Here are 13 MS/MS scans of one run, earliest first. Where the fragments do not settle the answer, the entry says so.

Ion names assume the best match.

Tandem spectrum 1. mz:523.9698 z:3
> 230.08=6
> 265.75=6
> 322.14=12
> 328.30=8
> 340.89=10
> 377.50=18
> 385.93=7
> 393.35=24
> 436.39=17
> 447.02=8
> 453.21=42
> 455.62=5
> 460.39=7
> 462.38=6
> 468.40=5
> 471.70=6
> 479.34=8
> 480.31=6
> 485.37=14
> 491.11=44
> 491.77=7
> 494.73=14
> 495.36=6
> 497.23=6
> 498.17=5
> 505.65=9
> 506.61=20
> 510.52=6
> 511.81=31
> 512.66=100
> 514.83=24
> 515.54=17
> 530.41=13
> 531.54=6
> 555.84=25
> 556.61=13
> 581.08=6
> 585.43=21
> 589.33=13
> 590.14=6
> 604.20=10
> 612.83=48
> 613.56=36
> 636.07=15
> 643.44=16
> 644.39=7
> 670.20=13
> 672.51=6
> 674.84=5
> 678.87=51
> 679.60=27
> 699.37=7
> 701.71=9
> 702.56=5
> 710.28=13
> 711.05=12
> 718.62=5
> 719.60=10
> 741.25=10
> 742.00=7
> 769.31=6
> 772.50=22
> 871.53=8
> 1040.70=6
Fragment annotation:
393.35: y4
530.41: y5
265.75: y5++
643.44: y6
772.50: y7
871.53: y8
436.39: y8++
555.84: y11++
612.83: y12++
678.87: y13++
453.21: y13+++
491.11: y14+++
460.39: b4
699.37: b7
1040.70: b10
589.33: b11++
710.28: b14++
670.20: y13-H2O++
328.30: b3-H2O
701.71: b14-H2O++
644.39: y6 isotope
Proposed sequence: VNK(+4)NAPAVELHGNAK(+4)
How sure: 0.99
Could also be: none close

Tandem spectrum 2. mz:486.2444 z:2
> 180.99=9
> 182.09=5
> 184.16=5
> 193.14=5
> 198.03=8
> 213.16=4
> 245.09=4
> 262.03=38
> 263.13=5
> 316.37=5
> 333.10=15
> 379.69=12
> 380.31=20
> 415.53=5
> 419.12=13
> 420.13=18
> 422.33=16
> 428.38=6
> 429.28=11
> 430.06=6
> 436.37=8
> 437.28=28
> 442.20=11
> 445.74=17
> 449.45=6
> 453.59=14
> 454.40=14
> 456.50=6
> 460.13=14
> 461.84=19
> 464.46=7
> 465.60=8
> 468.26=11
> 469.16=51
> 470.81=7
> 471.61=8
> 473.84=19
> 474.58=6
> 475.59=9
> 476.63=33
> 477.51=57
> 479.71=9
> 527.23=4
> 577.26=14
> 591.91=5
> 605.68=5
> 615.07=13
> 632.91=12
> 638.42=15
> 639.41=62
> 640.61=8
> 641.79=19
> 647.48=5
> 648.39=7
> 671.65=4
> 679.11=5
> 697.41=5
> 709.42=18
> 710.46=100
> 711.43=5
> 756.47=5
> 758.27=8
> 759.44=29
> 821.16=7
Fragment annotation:
639.41: y5
710.46: y6
429.28: y7++
262.03: b2
333.10: b3
245.09: b2-NH3
477.51: prec-H2O++
640.61: y5 isotope
711.43: y6 isotope
Proposed sequence: NM(ox)APEYVK(+4)
How sure: 0.99
Could also be: none close

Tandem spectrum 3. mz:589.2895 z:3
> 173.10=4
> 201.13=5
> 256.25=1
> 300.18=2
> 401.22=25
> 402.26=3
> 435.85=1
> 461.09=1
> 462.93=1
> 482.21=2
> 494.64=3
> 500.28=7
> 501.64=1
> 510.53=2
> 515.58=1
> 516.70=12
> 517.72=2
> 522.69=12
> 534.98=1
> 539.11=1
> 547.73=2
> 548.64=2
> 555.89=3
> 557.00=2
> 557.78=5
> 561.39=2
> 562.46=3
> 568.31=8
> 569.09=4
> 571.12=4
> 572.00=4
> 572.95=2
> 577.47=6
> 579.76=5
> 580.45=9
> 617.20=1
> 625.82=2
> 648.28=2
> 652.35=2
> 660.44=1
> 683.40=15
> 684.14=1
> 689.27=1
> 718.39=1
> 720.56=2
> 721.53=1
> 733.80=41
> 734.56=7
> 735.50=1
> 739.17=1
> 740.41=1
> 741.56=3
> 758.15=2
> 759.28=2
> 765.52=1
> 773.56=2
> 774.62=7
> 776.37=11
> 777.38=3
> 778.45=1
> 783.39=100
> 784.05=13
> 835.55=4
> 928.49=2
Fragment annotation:
577.47: y4
683.40: y13++
733.80: y14++
783.39: y15++
201.13: b2
300.18: b3
401.22: b4
516.70: b5 or y15-H2O+++
522.69: b11-H2O++ or y15+++
402.26: b4 isotope
Proposed sequence: SIVTN(deam)GSNTVSGANC(cam)RK
How sure: 0.90
Could also be: none close

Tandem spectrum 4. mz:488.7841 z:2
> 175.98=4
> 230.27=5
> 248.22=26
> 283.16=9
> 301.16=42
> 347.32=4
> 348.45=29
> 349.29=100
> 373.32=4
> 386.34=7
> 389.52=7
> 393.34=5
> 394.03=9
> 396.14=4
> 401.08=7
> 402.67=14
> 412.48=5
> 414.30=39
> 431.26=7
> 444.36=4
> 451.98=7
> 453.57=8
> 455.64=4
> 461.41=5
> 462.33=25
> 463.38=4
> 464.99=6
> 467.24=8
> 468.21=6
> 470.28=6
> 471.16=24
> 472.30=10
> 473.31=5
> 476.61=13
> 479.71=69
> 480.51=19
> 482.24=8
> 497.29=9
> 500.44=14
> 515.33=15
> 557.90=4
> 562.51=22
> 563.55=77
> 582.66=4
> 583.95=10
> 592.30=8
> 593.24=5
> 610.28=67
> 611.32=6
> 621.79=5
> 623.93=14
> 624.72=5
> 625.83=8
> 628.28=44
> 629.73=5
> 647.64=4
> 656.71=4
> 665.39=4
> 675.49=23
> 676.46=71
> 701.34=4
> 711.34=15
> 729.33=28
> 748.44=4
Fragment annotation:
248.22: y2
349.29: y3
462.33: y4
563.55: y5
676.46: y6
431.26: y8++
301.16: b3
414.30: b4
515.33: b5
628.28: b6
729.33: b7
230.27: y2-H2O
444.36: y4-H2O
283.16: b3-H2O
396.14: b4-H2O
497.29: b5-H2O
610.28: b6-H2O
711.34: b7-H2O
479.71: prec-H2O++
463.38: y4 isotope
Proposed sequence: DGQITITPK(+4)
How sure: 0.99
Could also be: none close

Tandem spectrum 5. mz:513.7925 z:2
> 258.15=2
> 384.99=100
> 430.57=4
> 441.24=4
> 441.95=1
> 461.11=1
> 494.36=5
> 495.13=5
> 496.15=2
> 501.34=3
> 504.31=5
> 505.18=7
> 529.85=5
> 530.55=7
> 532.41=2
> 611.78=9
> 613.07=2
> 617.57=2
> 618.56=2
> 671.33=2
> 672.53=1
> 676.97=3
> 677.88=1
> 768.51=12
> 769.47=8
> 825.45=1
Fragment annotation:
768.51: y7
384.99: y7++
441.24: y8++
258.15: b3
504.31: prec-H2O++
Proposed sequence: SGLPPSQLAR at M+1
How sure: 0.75
Could also be: something else (prob. 0.25)

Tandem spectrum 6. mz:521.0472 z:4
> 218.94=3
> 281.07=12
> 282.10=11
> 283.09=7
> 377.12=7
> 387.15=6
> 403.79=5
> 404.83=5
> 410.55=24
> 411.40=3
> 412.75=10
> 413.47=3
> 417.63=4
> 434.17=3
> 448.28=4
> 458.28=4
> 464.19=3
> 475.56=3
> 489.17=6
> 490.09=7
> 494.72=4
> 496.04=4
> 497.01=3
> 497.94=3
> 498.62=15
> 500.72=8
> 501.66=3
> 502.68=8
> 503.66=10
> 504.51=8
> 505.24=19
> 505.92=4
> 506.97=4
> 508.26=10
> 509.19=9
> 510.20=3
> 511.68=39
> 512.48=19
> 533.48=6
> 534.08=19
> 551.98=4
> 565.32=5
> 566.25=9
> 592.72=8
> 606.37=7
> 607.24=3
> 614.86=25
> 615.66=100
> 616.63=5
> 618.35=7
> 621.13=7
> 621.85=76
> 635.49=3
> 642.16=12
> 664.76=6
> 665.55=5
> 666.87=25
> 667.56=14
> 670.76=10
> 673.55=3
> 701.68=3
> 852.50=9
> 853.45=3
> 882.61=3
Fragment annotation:
566.25: y5
667.56: y6
498.62: y9++
534.08: y10++
615.66: y11++
621.85: y17+++
670.76: y18+++
852.50: b8
508.26: b9++
853.45: b8 isotope
Proposed sequence: AM(ox)SVK(+4)ESVYAQSITSK(+4)PVK(+4)
How sure: 0.99
Could also be: none close

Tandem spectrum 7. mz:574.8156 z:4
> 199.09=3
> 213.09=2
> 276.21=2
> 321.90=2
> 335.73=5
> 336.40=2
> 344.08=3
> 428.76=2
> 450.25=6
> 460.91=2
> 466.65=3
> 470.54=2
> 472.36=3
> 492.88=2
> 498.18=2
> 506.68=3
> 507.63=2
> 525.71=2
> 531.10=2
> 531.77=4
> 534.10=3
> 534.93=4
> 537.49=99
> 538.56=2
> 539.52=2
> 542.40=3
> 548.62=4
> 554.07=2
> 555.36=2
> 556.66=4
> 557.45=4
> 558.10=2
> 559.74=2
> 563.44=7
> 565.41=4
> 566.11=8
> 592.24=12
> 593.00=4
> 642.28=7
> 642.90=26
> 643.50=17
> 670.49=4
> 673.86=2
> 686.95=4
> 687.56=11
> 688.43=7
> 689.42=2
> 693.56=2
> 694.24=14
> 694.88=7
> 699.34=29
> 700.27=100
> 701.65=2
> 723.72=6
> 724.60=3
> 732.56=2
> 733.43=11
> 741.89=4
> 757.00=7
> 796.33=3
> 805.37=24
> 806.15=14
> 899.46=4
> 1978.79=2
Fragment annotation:
534.93: y10++
592.24: y11++
642.90: y12++
699.34: y13++
466.65: y13+++
757.00: y14++
805.37: y15++
537.49: y15+++
700.27: y19+++
733.43: y20+++
199.09: b2
687.56: b6
344.08: b6++
899.46: b8
450.25: b8++
506.68: b9++
796.33: y15-H2O++
694.24: y19-H2O+++
555.36: b5-H2O
688.43: b6 isotope
Proposed sequence: VVK(+4)ELNPDITDETNEGK(+4)TGPK(+4)
How sure: 0.99
Could also be: none close

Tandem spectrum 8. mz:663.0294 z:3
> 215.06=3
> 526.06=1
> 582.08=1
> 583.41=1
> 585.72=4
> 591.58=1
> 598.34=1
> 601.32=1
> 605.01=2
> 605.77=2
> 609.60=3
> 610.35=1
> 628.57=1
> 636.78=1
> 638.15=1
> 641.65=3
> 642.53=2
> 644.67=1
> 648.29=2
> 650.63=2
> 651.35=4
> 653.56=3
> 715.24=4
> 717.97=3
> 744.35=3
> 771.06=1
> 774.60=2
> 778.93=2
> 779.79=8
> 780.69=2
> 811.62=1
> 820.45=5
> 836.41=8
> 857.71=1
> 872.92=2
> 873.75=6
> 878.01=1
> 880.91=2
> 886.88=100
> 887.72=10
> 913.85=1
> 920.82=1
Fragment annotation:
715.24: y13++
779.79: y14++
836.41: y15++
886.88: y16++
215.06: b2
Proposed sequence: TITLEVESSDTIDNVK(+4)SK(+4)
How sure: 0.90
Could also be: none close

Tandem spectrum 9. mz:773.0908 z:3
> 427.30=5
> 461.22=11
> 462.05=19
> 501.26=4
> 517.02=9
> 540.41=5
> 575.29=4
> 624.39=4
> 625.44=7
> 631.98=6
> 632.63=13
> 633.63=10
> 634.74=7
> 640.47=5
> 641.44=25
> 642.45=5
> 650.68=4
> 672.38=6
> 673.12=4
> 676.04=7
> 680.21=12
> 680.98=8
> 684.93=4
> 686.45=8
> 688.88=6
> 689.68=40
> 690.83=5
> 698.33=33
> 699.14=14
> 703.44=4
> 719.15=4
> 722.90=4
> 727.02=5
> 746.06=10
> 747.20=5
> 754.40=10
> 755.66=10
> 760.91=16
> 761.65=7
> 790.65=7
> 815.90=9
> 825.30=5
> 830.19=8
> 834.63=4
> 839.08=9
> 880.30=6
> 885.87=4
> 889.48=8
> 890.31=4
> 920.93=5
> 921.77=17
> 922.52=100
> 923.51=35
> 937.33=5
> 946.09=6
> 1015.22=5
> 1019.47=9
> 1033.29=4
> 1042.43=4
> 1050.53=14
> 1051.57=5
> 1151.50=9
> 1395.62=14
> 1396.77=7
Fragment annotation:
427.30: y3
540.41: y4
641.44: y5
754.40: y6
825.30: y7
922.52: y8
462.05: y8++
1050.53: y9
1151.50: y10
1395.62: b13
698.33: b13++
839.08: b16++
889.48: b17++
946.09: b18++
830.19: b16-H2O++
1019.47: b10 or b19++
642.45: y5 isotope
923.51: y8 isotope
1051.57: y9 isotope
1396.77: b13 isotope
Proposed sequence: SEK(+4)GLLSATQFTQPALTLM(ox)EK(+4)
How sure: 0.99
Could also be: none close

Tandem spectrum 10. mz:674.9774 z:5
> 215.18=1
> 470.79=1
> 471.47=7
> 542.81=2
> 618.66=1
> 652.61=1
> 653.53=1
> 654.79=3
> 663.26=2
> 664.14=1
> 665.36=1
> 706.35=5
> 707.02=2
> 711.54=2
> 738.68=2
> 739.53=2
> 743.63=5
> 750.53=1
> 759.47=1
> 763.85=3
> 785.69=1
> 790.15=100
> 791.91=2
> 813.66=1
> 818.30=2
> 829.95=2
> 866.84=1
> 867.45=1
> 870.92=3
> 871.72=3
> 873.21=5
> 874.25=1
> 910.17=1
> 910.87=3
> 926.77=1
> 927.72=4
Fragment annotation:
542.81: y15+++
870.92: y16++
927.72: y17++
829.95: y22+++
Proposed sequence: TLGEQLIENC(cam)K(+4)QVLDVDPVYK(+4)DVAK(+4)PTGPK(+4)
How sure: 0.90
Could also be: none close

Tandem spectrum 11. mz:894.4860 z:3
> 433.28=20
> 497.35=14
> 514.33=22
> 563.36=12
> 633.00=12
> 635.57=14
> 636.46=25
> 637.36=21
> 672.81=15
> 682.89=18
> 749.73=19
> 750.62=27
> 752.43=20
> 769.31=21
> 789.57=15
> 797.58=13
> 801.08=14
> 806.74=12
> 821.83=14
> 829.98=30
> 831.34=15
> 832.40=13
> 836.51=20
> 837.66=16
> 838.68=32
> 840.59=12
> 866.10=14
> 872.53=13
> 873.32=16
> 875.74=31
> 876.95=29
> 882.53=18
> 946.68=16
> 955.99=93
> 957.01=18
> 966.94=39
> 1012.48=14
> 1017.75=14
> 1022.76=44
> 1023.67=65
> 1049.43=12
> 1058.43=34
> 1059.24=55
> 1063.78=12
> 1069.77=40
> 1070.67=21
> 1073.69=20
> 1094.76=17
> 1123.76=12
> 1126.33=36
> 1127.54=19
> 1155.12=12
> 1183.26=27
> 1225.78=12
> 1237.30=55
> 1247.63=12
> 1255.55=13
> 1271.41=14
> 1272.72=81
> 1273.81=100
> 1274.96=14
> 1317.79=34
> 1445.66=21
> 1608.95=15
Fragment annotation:
636.46: y6
749.73: y7
1073.69: y10
1317.79: y12
682.89: b12++
1608.95: b14
966.94: b17++
1023.67: b18++
1059.24: b19++
1247.63: b11-H2O
Proposed sequence: SAVIIDNM(ox)C(cam)K(+4)LVEDPQVIAPFLGK(+4)
How sure: 0.85
Could also be: something else (prob. 0.15)

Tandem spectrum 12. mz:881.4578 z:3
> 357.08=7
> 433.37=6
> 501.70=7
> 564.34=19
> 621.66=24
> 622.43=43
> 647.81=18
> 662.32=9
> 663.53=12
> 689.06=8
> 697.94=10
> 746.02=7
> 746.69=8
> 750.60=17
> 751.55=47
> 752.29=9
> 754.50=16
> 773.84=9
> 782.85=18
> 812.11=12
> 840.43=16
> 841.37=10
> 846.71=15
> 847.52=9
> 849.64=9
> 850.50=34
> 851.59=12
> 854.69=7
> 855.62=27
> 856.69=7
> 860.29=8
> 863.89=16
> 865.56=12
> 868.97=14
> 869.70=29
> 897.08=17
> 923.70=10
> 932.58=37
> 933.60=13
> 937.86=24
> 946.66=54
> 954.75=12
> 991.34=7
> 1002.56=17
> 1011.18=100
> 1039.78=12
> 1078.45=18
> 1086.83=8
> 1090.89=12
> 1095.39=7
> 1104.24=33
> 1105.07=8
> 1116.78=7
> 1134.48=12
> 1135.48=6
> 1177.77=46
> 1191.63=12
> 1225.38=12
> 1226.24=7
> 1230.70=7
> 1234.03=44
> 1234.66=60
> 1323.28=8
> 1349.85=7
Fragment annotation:
564.34: y4
663.53: y5
932.58: y8
1134.48: y10
773.84: y14++
751.55: y20+++
697.94: b12++
754.50: b13++
812.11: b14++
855.62: b15++
954.75: b17++
1039.78: b19++
1104.24: b20++
1234.03: b22++
1230.70: y11-NH3
1078.45: b9-H2O
689.06: b12-H2O++
1002.56: y18++ or y9-NH3
933.60: y8 isotope
1135.48: y10 isotope
Proposed sequence: IFETFDTQNKGLLDSPTAVEIFR at M+1
How sure: 0.90
Could also be: none close

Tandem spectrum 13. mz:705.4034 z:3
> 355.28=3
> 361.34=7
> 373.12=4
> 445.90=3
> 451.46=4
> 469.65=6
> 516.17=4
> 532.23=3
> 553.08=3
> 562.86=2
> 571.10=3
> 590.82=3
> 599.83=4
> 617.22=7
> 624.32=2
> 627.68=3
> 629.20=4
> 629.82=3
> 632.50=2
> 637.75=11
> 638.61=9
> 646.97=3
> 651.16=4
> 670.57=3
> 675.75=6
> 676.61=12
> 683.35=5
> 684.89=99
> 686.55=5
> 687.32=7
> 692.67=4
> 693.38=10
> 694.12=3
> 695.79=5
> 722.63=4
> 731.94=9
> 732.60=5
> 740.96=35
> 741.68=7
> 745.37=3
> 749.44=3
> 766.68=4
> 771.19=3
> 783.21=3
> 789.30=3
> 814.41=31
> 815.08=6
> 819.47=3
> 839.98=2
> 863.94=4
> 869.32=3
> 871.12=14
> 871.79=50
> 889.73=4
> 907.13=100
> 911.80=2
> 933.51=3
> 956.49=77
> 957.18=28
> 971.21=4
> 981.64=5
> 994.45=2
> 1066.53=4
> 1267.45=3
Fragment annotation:
361.34: y3
676.61: y12++
740.96: y13++
814.41: y14++
871.79: y15++
907.13: y16++
956.49: y17++
373.12: b4
731.94: y13-H2O++
355.28: b4-H2O
745.37: b7-H2O
Proposed sequence: TTVANFEPSLDYIVAK(+4)IPK(+4)
How sure: 0.90
Could also be: none close

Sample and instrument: Biological source: Saccharomyces cerevisiae. Conditions of this sample: material: whole cells; medium: SD medium pH 4.0 with arginine and lysine; time: 1 h; extract: SDS-PAGE gel slice, trypsin digest; silac mix: light untreated control and heavy 1 mM NaNO2. Peptides were generated by digestion with trypsin. MS/MS on LTQ Orbitrap, fragmentation by CID. Expect fragment mass errors of up to 0.5 m/z.